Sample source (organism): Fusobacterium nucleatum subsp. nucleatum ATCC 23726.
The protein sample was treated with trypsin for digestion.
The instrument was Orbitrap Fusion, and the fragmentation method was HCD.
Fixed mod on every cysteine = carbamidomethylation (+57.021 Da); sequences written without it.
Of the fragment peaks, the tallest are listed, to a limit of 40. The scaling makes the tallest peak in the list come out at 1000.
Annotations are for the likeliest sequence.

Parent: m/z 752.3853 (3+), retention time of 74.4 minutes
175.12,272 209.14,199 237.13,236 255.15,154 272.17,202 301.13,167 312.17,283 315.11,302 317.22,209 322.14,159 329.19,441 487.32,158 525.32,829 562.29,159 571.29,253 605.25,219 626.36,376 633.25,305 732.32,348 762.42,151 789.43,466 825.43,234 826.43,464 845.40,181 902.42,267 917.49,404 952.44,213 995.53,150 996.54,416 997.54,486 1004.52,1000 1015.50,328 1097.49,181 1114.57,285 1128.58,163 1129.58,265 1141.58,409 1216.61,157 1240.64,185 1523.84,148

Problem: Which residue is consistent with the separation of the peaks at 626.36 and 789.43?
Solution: The gap comes to 163.07. The residue that fits is tyrosine (Y), residue mass 163.06.

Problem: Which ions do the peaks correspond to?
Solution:
175.12  y1+
329.19  y3+
525.32  y5+
626.36  y6+
789.43  y7+
917.49  y8+
1004.52  y9+
1141.58  y10+
571.29  y10++
1240.64  y11+
1523.84  y14+
762.42  y14++
633.25  b5+
732.32  b6+
845.40  b7+
902.42  b8+
1015.50  b9+
1114.57  b10+
312.17  y3-NH3+
562.29  y10-H2O++
315.11  b3-H2O+
605.25  a5+
209.14  internal HV-CO
237.13  internal HV
301.13  internal YH

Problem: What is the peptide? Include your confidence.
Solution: ATCYHVLGIVHSQYTPVPGR (99%)

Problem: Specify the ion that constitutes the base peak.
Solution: At m/z 1004.52: y9+, corresponding to the last 9 residues (SQYTPVPGR), charge 1+.

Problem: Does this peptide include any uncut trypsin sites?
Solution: No site was missed.

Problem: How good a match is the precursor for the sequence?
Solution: Compared with the calculated m/z (752.3845), the error amounts to +1.0 ppm.

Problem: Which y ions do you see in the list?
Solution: y1, y3, y5, y6, y7, y8, y9, y10, y11 and y14.